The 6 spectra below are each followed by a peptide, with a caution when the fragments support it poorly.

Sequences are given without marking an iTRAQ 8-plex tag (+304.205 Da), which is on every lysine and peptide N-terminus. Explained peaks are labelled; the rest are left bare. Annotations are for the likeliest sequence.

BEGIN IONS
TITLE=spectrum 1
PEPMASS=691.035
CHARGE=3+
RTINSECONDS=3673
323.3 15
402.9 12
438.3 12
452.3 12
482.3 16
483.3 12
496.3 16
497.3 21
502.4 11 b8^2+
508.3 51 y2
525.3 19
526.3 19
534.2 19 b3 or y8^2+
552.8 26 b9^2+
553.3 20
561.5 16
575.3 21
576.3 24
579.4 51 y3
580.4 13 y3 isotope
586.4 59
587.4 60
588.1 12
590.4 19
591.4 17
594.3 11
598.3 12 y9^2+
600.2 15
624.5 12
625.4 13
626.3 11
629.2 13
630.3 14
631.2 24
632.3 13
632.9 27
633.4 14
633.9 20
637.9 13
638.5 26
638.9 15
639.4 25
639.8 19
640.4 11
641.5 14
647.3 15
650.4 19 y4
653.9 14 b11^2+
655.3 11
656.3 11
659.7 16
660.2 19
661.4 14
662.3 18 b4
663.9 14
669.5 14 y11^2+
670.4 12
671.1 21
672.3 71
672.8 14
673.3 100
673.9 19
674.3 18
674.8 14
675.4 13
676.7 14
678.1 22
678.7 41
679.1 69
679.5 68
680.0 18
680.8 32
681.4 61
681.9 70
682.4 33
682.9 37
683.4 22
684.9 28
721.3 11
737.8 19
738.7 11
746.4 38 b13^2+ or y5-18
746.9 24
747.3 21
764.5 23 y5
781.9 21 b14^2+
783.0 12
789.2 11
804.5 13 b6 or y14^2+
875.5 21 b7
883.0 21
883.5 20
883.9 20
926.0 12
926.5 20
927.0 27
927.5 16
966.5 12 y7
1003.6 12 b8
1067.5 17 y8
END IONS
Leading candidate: SAAQAAAQTN[Deamidated]SNAAGK selected as M+1
Certainty: fairly high, 90%

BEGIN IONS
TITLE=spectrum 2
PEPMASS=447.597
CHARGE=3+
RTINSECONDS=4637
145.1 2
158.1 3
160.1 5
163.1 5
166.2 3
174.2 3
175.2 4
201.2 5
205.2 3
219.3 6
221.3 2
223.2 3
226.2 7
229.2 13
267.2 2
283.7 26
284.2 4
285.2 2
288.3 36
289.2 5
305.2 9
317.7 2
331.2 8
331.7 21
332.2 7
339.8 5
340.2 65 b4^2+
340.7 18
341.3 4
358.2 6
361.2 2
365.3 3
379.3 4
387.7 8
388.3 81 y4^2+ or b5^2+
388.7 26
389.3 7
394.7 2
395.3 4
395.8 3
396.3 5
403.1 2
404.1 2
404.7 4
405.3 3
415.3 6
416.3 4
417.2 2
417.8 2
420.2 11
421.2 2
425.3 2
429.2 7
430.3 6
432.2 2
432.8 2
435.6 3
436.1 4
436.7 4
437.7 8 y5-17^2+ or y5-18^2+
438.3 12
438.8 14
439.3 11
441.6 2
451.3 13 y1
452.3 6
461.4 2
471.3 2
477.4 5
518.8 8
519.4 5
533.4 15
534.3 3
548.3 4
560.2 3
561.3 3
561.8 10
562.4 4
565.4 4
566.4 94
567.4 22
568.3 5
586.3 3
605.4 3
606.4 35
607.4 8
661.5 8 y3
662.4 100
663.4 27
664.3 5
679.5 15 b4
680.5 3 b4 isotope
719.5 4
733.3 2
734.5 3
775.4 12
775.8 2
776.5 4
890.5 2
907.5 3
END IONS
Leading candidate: GSDDPIK selected as M+1
Certainty: very low, 25%
Alternative assignments: FLGGARM[Oxidation]LR (very low, 20%); something unlisted (low, 55%)

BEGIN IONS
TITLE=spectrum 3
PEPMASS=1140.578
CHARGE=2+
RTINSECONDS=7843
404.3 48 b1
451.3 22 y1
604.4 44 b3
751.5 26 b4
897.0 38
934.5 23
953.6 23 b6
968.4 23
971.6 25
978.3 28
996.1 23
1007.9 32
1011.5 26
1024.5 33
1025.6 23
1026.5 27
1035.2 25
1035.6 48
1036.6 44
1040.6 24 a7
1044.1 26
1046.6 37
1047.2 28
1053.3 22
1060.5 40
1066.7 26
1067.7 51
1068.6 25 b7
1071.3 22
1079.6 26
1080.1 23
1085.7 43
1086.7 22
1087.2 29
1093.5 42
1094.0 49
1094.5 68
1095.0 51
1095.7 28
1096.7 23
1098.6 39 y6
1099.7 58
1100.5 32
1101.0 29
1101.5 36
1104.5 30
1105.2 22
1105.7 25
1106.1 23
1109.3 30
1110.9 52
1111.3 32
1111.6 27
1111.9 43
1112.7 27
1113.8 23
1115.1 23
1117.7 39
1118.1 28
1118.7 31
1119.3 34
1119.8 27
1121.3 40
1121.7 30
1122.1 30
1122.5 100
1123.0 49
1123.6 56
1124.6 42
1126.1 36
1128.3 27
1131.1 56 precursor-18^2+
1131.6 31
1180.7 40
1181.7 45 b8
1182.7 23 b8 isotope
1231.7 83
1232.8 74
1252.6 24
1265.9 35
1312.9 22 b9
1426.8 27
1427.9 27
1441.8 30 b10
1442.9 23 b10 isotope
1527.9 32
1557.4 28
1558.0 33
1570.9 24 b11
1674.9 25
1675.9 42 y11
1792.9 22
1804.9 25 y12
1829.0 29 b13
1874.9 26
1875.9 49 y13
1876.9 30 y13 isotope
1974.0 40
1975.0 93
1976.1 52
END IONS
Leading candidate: VAEFTTDLMEEEEK selected as M+1
Certainty: fairly high, 90%

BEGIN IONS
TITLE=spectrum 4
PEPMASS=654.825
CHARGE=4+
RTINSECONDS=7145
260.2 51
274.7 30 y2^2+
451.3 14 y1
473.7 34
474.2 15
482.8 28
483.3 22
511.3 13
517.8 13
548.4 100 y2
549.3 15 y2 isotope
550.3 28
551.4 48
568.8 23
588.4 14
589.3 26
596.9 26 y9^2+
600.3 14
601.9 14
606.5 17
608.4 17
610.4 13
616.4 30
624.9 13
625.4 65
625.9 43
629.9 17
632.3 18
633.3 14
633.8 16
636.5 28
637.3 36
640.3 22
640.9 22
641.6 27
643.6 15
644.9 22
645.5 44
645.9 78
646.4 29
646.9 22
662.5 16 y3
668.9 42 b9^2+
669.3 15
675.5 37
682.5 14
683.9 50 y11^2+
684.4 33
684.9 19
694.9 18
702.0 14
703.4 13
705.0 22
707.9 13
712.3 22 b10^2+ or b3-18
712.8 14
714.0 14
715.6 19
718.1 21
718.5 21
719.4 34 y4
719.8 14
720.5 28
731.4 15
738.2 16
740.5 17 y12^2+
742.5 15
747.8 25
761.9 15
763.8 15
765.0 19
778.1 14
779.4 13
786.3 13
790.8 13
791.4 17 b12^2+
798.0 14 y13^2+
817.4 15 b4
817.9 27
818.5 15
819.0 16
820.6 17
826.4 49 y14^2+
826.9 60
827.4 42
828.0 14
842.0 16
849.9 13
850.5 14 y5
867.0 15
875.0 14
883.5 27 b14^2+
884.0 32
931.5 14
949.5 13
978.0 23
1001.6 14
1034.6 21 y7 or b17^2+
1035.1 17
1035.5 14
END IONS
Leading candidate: YFDSFGDLSSASAIMGNPK selected as M+1
Certainty: low, 55%
Alternative assignments: something unlisted (low, 45%)

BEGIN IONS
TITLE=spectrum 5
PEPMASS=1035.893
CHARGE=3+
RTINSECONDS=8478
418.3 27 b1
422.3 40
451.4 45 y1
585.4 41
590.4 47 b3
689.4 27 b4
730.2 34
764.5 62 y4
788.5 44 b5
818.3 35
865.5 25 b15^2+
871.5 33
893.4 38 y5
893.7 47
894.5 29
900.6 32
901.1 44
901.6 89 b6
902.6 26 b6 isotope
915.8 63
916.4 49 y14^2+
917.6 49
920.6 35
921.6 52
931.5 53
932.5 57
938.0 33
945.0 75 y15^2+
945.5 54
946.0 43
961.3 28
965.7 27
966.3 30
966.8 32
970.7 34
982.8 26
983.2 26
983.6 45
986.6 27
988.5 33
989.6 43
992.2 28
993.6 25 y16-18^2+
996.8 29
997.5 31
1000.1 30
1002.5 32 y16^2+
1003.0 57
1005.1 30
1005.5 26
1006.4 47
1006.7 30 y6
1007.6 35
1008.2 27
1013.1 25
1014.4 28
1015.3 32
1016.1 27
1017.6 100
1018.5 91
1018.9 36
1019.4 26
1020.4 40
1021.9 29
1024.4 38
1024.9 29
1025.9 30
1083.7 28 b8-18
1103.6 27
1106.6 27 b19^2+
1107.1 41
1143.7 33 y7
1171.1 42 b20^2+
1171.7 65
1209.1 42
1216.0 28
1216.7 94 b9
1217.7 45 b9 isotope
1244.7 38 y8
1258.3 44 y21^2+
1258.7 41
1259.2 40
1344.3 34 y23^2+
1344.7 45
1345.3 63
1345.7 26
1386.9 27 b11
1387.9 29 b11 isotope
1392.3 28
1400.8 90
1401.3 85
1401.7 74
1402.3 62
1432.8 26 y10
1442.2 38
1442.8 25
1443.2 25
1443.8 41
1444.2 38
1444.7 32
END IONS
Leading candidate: IGDVVLSIDGISAQGMTHLEAQNK selected as M+1
Certainty: fairly high, 85%
Alternative assignments: IGDVVLSIDGISAQ[Deamidated]GMTHLEAQNK (very low, 5%)

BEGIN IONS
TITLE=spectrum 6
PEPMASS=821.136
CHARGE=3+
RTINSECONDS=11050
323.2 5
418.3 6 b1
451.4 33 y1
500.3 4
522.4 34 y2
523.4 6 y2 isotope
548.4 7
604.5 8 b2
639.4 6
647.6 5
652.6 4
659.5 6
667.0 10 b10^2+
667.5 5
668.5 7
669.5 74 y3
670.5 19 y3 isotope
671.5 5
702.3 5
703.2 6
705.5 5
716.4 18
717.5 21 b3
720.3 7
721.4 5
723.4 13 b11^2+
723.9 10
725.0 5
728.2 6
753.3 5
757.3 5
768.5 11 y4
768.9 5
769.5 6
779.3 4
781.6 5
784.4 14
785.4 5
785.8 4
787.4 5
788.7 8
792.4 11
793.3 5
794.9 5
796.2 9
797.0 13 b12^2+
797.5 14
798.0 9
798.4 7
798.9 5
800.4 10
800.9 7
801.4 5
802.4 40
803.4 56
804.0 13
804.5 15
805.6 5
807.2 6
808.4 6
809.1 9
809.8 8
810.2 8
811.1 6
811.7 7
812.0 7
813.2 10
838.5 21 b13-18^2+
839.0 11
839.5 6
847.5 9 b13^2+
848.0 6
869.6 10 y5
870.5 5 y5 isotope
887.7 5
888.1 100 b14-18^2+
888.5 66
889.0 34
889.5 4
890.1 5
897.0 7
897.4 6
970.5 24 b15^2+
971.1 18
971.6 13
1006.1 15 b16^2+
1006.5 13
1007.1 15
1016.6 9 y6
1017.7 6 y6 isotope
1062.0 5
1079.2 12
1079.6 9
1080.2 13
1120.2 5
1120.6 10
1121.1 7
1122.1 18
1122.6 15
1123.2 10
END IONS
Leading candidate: IWISN[Deamidated]GGLADIFTVFAK
Certainty: medium, 80%
Alternative assignments: something unlisted (very low, 20%)

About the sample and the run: The sample is from Rattus norvegicus. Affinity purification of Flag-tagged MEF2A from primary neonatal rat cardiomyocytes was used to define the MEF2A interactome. Recorded for this sample: strain: Sprague Dawley; material: primary neonatal cardiomyocytes; treatment: anti-Flag immunoprecipitation; medium: DMEM/F12 with 10% fetal bovine serum; mixed conditions: 3 Flag-MEF2A transfected and 3 non-transfected control IPs. The digestion used trypsin. Data were collected with CID fragmentation on Orbitrap Fusion. Fragments were measured at unit resolution, so match them within 0.5 m/z.